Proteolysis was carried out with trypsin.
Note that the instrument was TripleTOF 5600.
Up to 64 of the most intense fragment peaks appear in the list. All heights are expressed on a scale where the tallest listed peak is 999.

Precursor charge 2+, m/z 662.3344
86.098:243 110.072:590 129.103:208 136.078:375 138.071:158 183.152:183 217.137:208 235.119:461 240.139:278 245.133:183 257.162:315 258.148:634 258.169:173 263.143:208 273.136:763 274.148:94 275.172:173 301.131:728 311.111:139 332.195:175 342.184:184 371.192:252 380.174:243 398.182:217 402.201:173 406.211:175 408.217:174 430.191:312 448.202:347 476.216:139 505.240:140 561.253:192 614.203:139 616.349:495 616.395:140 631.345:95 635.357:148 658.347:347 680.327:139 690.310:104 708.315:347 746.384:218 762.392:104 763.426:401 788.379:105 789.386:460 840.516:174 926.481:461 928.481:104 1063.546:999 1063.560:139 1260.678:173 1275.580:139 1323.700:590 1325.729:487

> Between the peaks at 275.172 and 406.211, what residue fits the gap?
The peaks are 131.039 apart, matching methionine (M) with residue mass 131.040.

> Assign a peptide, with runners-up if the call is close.
YPHYFPIMQK
Certainty: 99%

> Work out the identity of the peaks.
1063.546 -> y8 | 258.148 -> y2-NH3 | 110.072 -> imm(H) | 616.349 -> y5 | 926.481 -> y7 | 763.426 -> y6 | 136.078 -> imm(Y) | 448.202 -> internal HYF | 708.315 -> b5 | 257.162 -> y2-H2O | 86.098 -> imm(L/I) | 380.174 -> b3-H2O | 746.384 -> y6-NH3 | 398.182 -> b3 | 129.103 -> y1-H2O | 561.253 -> b4 | 342.184 -> internal PIM | 406.211 -> y3 | 275.172 -> y2 | 690.310 -> b5-H2O

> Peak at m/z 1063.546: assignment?
It is y8 at m/z 1063.546: the last 8 residues (HYFPIMQK), charge 1+.

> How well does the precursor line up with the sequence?
The m/z calculates to 662.3314, so the error is +4.6 ppm.

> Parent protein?
Thimet oligopeptidase (MS3_02331, A0A095AJA5), residues 203 to 212 (not unique: other genes encoding it, 3).